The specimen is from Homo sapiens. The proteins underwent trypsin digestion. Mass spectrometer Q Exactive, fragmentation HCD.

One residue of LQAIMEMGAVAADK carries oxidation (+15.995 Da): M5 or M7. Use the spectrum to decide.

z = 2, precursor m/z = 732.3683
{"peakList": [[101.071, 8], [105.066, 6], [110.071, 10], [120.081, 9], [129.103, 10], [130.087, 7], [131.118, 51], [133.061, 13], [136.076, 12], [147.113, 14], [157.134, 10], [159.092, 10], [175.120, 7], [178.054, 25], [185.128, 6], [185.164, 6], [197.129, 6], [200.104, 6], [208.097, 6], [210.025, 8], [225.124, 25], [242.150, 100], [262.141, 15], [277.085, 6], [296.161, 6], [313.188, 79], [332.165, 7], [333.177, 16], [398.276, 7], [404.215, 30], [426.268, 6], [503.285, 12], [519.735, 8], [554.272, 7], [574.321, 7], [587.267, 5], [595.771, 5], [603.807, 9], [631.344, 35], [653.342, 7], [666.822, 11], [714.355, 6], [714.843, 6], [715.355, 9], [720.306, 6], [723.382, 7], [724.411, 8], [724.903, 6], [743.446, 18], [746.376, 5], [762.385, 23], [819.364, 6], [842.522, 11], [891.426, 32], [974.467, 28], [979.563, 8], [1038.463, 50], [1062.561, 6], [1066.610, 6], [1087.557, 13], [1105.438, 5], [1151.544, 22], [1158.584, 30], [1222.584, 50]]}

The modification sits at M5, so the peptide is LQAIM(ox)EMGAVAADK. A modification at M5 accounts for y8 at 762.385 and y9 at 891.426, whereas one at M7 does not.

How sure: 99%
Marked peaks: 147.113: y1, 262.141: y2, 333.177: y3, 404.215: y4, 503.285: y5, 574.321: y6, 631.344: y7, 762.385: y8, 891.426: y9, 1038.463: y10, 519.735: y10^2+, 1151.544: y11, 1222.584: y12, 242.150: b2, 313.188: b3, 426.268: b4, 129.103: y1-H2O, 130.087: y1-NH3, 974.467: y10-CH4SO, 1158.584: y12-CH4SO, 666.822: y13-H2O^2+, 225.124: b2-NH3, 296.161: b3-NH3, 398.276: a4, 157.134: internal-AI-CO, 185.128: internal-AI, 200.104: internal-QA, 277.085: internal-M(ox)E, 332.165: internal-AIM(ox), 101.071: imm. Q